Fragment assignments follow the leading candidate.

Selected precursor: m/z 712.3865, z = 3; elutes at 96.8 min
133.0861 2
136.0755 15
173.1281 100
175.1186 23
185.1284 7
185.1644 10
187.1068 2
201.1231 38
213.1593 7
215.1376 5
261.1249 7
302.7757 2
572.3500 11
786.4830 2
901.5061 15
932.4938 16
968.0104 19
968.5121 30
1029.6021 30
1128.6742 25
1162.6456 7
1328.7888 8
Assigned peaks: {"Y immonium": 136.08, "a2": 173.13, "y1": 175.12, "internal LA": 185.13, "b2": 201.12, "internal TL": 215.14, "y6": 572.35, "y8": 786.48, "y9": 901.51, "y18++": 932.49, "y19++": 968.01, "y19++ iso1": 968.51, "y10": 1029.60, "y11": 1128.67, "y13": 1328.79}
Putative peptide: SLAGN(+0.98)AEYTVVKN(+0.98)TLAAIAAR 85%
Molecular formula: C93H155N25O32
Matched intensity: 90%
Backbone bonds with an ion: 9 of 20
Order taken from the database: S1-L2, G4-Y8, T9-V10, T14-L15, A16-A20

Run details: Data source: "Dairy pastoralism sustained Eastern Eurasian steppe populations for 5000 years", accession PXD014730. Sample details: organism: Homo sapiens (ancient); material: dental calculus; extract: demineralized, SP3 protein extraction. The digest was prepared with trypsin. Data were collected on Q Exactive.